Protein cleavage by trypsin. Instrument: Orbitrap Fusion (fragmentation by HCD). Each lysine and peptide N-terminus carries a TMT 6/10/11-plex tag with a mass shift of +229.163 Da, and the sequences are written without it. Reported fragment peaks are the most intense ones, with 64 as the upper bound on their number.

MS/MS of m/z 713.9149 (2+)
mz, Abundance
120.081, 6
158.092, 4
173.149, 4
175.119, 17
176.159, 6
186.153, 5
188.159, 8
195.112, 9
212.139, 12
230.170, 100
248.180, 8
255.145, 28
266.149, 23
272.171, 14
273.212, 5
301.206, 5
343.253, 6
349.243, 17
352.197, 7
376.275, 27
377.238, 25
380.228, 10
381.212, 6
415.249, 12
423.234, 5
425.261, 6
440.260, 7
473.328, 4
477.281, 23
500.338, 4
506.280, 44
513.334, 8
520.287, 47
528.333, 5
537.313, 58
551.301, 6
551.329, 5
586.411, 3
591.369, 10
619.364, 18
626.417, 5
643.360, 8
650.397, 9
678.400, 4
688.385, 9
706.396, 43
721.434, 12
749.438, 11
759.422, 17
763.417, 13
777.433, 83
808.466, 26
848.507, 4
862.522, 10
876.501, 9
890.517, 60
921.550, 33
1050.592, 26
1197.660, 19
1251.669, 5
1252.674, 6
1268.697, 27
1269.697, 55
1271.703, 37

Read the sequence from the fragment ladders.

The precursor ion (m/z 713.9149, charge 2+) has a neutral mass of 1425.815 Da.

The y series goes from the C-terminus, and its starting value is water plus a proton (19.018):
y1 175.119: +156.101 = R
y2 272.171: +97.052 = P
y4 440.260: +168.089 = a gap, perhaps A + P
y5 537.313: +97.053 = P
y6 650.397: +113.084 = L/I
y7 721.434: +71.037 = A
y8 808.466: +87.032 = S
y9 921.550: +113.084 = L/I
y10 1050.592: +129.042 = E
Delta mass, final y ion to intact peptide (MH+): 376.23 = F with the terminal +229.16

b ladder, read from the N-terminal end, beginning with a proton (1.007):
b1 377.238: +376.231 = F with the terminal +229.16
b2 506.280: +129.042 = E
b3 619.364: +113.084 = L/I
b4 706.396: +87.032 = S
b5 777.433: +71.037 = A
b6 890.517: +113.084 = L/I

Sequence with mass gaps: FELSALP[168.089 Da]PR. I and L are not distinguished.

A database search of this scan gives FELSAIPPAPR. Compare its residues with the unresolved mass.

The gap of 168.089 is PA, calculated 168.090.
Whole peptide: calculated 1425.818 Da, measured 1425.815.

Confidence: 0.99
Peaks accounted for: 175.119 y1 +R; 272.171 y2 +P; 440.260 y4 +PA; 537.313 y5 +P; 650.397 y6 +I; 721.434 y7 +A; 808.466 y8 +S; 921.550 y9 +L; 1050.592 y10 +E; 377.238 b1 +F; 506.280 b2 +E; 619.364 b3 +L; 706.396 b4 +S; 777.433 b5 +A; 890.517 b6 +I; 158.092 y1-NH3; 255.145 y2-NH3; 423.234 y4-NH3; 520.287 y5-NH3; 688.385 b4-H2O; 759.422 b5-H2O; 349.243 a1; 591.369 a3; 678.400 a4; 749.438 a5; 862.522 a6; 195.112 internal PP; 266.149 internal PPA; 120.081 immonium F; 230.170 cleaved tag